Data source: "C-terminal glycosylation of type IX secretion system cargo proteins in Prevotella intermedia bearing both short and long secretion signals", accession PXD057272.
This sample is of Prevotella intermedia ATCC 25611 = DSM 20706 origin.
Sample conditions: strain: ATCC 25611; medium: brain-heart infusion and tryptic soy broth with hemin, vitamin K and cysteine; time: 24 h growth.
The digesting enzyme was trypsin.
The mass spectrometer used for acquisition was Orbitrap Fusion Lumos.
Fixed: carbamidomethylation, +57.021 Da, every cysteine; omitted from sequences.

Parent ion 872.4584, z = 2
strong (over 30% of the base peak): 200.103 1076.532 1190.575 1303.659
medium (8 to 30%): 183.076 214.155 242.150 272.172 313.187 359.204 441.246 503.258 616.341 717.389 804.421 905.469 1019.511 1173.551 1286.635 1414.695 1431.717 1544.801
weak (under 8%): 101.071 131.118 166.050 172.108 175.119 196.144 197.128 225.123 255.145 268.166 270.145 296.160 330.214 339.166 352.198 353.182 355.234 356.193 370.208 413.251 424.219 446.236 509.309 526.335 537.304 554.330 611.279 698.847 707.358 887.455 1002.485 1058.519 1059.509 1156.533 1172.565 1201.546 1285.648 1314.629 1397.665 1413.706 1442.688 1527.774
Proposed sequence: AQIQINGNTSTLGSSPR - 0.90
PTMs: none
Explained intensity: 91%
Bond coverage: 15 of 16
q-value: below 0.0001
Measured neutral mass: 1742.902 Da
Ion assignments: 175.12 (y1), 272.17 (y2), 359.20 (y3), 446.24 (y4), 503.26 (y5), 616.34 (y6), 717.39 (y7), 804.42 (y8), 905.47 (y9), 1019.51 (y10), 1076.53 (y11), 1190.58 (y12), 1303.66 (y13), 1431.72 (y14), 1544.80 (y15), 200.10 (b2), 313.19 (b3), 441.25 (b4), 554.33 (b5), 255.15 (y2-NH3), 887.46 (y9-H2O), 1002.49 (y10-NH3), 1058.52 (y11-H2O), 1059.51 (y11-NH3), 1172.57 (y12-H2O), 1173.55 (y12-NH3), 1285.65 (y13-H2O), 1286.64 (y13-NH3), 1413.71 (y14-H2O), 1414.70 (y14-NH3), 707.36 (y14-H2O^2), 1527.77 (y15-NH3), 183.08 (b2-NH3), 296.16 (b3-NH3), 424.22 (b4-NH3), 537.30 (b5-NH3), 172.11 (a2), 413.25 (a4), 526.34 (a5), 214.16 (int QI-CO), 242.15 (int QI), 355.23 (int IQI), 356.19 (int QIN), 370.21 (int QIQ), 101.07 (imm Q)